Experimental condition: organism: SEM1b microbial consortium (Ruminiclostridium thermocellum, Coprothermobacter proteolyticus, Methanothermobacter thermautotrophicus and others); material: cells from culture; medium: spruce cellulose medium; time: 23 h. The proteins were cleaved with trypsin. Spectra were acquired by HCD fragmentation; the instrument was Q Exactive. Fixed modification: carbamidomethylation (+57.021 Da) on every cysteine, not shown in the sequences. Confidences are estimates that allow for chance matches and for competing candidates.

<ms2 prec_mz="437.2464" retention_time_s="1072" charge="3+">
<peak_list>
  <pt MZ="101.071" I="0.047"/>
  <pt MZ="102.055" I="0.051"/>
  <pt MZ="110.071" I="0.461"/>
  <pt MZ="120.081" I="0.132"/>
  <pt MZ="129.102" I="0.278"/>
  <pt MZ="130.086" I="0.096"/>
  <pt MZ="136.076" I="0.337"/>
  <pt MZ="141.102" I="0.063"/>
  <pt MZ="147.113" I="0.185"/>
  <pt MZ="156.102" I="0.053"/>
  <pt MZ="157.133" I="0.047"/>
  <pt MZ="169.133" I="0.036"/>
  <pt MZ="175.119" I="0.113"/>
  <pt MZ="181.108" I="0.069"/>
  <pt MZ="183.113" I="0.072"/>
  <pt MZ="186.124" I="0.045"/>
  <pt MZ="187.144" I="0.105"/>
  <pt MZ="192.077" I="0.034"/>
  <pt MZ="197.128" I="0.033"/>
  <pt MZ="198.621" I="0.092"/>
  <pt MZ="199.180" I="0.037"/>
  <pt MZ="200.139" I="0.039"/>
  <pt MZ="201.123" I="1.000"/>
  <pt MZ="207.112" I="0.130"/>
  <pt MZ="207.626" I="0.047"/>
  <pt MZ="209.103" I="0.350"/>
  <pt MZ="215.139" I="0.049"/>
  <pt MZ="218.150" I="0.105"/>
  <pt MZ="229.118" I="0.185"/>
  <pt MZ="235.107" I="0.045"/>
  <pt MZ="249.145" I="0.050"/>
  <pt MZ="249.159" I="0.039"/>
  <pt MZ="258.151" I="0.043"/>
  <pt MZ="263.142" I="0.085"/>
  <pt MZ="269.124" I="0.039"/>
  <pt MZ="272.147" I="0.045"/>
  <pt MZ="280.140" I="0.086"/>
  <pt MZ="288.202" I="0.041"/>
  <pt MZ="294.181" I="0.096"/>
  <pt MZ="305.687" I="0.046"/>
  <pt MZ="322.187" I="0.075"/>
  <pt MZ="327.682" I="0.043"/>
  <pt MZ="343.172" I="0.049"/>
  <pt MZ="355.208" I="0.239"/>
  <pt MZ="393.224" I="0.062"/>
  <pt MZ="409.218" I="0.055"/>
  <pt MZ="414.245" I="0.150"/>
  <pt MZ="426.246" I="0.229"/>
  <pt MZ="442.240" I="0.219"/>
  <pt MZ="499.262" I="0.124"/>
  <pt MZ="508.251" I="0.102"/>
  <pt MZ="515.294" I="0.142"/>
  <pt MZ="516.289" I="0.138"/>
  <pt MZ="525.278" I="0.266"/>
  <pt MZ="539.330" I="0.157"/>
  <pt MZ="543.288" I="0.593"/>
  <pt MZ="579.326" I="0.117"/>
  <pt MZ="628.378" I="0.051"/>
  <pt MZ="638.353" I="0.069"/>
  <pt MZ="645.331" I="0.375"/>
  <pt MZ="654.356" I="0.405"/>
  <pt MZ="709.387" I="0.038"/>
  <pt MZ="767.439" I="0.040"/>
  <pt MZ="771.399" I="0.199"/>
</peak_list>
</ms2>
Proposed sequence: ERGVTIDLAHAK
Conf.: 99%
Modifications: none
Elemental formula: C56H96N18O18
Monoisotopic mass: 1308.7150 Da
Precursor error: +1.8 ppm
Matched intensity: 70%
Bond coverage: 9 of 11
Protein match: Elongation factor 1-alpha (tuf, O27132)
Location: 58-69
Neutral mass: 1308.717 Da
Stretches of unproven order: E1-G3
Peak identities:
mz,ion
201.123,y2-NH3
543.288,b5
110.071,H immonium
654.356,y6
209.103,internal-AH
129.102,y1-H2O
525.278,b5-H2O
355.208,y3
426.246,y4
442.240,b4
771.399,b7
229.118,internal-ID
147.113,y1
539.330,y5
414.245,a4
515.294,a5
187.144,internal-TI-CO
218.150,y2
130.086,y1-NH3
280.140,internal-AHA
263.142,b5-H2O^2+
322.187,internal-LAH
181.108,internal-AH-CO
393.224,internal-LAHA
409.218,y4-NH3
102.055,a1
343.172,b3
215.139,internal-TI
272.147,b5^2+
327.682,y6^2+
767.439,y7
269.124,b2-NH3
200.139,y2-H2O
197.128,internal-TI-H2O